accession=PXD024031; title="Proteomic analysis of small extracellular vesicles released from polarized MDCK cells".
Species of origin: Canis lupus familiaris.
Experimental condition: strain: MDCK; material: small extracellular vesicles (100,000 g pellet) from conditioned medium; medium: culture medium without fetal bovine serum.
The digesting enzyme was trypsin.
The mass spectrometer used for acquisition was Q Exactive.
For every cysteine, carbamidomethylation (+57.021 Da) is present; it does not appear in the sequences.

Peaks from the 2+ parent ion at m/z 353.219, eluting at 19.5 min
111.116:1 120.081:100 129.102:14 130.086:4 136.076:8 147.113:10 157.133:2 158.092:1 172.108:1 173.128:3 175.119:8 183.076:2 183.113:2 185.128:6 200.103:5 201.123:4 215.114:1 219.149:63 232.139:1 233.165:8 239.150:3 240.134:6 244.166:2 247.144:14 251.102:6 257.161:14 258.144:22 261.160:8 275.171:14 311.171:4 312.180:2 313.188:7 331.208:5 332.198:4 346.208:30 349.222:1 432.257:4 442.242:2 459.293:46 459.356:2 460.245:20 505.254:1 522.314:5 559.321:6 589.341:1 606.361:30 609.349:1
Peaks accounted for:
147.113: y1+
275.171: y3+
346.208: y4+
459.293: y5+
606.361: y6+
247.144: b2+
559.321: b6+
129.102: y1-H2O+
130.086: y1-NH3+
201.123: y2-NH3+
257.161: y3-H2O+
258.144: y3-NH3+
219.149: a2+
157.133: int LA-CO
185.128: int LA
200.103: int AGA
233.165: int FL-CO
261.160: int FL
313.188: int LAGA
332.198: int FLA
120.081: immonium F
Best candidate: VFLAGAK
Match confidence: confident, 99%
Formula: C34H56N8O8; Theoretical neutral mass: 704.4221 Da; Protein match: Solute carrier family 7 member 8 (SLC7A8, A0A8I3MNR6); Precursor neutral mass: 704.423 Da; Order not shown by the fragments: G5-A6